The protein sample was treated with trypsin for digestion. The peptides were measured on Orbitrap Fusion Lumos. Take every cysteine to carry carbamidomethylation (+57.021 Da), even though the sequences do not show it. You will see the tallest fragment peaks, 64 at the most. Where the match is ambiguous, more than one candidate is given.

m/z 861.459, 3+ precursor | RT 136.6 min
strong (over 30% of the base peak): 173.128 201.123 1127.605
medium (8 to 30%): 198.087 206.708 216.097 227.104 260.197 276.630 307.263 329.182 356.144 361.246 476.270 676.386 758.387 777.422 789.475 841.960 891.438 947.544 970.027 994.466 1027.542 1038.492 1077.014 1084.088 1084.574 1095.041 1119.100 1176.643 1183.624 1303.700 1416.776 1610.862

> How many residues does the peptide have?
The peptide is 24 residues long.

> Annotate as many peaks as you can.
a2 at 173.128 | internal QS-H2O at 198.087 | b2 at 201.123 | internal QS at 216.097 | y2 at 260.197 | b3 at 329.182 | y3 at 361.246 | y4 at 476.270 | y6 at 676.386 | y14++ at 777.422 | y7 at 789.475 | y9 at 947.544 | y18++ at 970.027 | y19++ at 1027.542 | y20++ at 1084.088 | y21-NH3++ at 1119.100 | y21++ at 1127.605 | y12 at 1303.700 | y13 at 1416.776 | y15 at 1610.862

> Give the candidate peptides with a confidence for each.
SLQSLDSQIGHLQDLSALTVDTLK (confidence 99%)

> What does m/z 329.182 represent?
The signal at m/z 329.182 corresponds to b3, namely the first 3 residues (SLQ), charge 1+.

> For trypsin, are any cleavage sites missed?
Zero.

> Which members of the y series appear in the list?
y2, y3, y4, y6, y7, y9, y12, y13, y14, y15, y18, y19, y20 and y21.